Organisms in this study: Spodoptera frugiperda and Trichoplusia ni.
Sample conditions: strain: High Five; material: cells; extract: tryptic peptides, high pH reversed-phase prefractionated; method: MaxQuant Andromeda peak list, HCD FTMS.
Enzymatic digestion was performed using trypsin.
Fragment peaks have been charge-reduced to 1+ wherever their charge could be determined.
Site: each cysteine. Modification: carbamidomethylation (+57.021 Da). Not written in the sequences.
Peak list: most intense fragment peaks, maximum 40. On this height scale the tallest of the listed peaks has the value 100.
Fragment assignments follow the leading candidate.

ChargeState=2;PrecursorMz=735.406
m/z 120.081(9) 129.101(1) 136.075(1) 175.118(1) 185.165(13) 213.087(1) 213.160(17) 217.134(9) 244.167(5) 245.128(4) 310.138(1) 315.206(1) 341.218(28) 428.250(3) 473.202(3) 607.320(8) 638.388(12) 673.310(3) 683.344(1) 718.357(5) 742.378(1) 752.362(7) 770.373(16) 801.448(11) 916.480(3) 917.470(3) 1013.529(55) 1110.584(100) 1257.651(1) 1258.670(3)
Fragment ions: 244.167 (y2 +PK), 341.218 (y3 +P), 428.250 (y4 +S), 638.388 (y6 +PL), 801.448 (y7 +Y), 916.480 (y8 +D), 1013.529 (y9 +P), 1110.584 (y10 +P), 1257.651 (y11 +F), 213.160 (b2 +LV), 129.101 (y1-H2O), 185.165 (a2), 213.087 (int. PD), 217.134 (int. FP-CO), 245.128 (int. FP), 310.138 (int. PPD), 473.202 (int. PPDY), 683.344 (int. PPDYPL), 120.081 (immonium F), 136.075 (immonium Y)
Proposed peptide: LVFPPDYPLSPPK (0.99)
Monoisotopic mass: 1468.7966 Da
Matched intensity: 85%
Bond coverage: 9 of 12
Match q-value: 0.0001
Source protein: Ubiquitin-conjugating enzyme E2 G2 (LOC113495798, A0A7E5VQK1)
Position in protein: 58-70